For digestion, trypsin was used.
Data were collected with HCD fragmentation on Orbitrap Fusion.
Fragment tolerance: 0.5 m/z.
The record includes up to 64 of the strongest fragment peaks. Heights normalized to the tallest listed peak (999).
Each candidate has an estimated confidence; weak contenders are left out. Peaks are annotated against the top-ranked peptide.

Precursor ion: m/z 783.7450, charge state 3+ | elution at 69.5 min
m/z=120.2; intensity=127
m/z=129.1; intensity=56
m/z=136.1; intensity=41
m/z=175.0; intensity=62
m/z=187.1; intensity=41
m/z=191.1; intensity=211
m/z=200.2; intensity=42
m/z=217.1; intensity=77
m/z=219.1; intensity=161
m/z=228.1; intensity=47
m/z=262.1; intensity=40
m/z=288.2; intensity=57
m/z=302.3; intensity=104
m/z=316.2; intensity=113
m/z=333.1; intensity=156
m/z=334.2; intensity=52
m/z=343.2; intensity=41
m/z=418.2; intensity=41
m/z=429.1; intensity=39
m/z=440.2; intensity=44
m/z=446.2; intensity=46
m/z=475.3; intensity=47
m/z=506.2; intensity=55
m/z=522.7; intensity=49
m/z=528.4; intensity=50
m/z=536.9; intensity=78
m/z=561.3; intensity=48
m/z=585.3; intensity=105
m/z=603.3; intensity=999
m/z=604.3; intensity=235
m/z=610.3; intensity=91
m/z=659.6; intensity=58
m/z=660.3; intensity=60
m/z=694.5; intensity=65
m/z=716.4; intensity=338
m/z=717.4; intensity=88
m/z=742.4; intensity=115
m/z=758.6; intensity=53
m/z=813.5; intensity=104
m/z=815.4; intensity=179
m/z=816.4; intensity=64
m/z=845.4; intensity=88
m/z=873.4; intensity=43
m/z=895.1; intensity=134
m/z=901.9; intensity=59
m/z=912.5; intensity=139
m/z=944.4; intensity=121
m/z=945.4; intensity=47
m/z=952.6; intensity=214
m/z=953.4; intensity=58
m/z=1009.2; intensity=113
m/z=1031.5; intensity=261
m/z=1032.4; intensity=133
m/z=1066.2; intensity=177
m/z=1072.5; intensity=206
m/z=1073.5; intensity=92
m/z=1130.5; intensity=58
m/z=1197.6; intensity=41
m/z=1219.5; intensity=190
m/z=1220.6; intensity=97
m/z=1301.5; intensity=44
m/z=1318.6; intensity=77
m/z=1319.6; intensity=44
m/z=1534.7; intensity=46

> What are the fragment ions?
{"y(6)": 506.2, "y(7) +P": 603.3, "y(7)++": 302.3, "y(8) +L": 716.4, "y(9) +V": 815.4, "y(11) +SE": 1031.5, "y(12) +V": 1130.5, "y(17)++": 845.4, "y(18)++ +V": 895.1, "y(19)++ +D": 952.6, "y(20)++ +L": 1009.2, "y(21)++ +N": 1066.2, "b(2) +AF": 219.1, "b(3) +N": 333.1, "b(4) +L": 446.2, "b(5) +D": 561.3, "b(6) +V": 660.3, "b(10)": 1072.5, "b(10)++": 536.9, "b(11) +F": 1219.5, "b(11)++": 610.3, "b(12) +V": 1318.6, "b(14) +SE": 1534.7, "y(1)-H2O": 129.1, "y(2)-H2O": 200.2, "y(7)-H2O": 585.3, "b(3)-NH3": 316.2, "b(4)-NH3": 429.1, "a(2)": 191.1, "a(4)": 418.2, "y(10) or b(8)": 944.4, "imm F": 120.2, "y(7) isotope": 604.3, "y(8) isotope": 717.4, "y(9) isotope": 816.4, "y(11) isotope": 1032.4, "b(10) isotope": 1073.5, "b(11) isotope": 1220.6, "b(12) isotope": 1319.6}

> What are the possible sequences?
AFNLDVQRGAFVSEVLPGSGSAK [99%]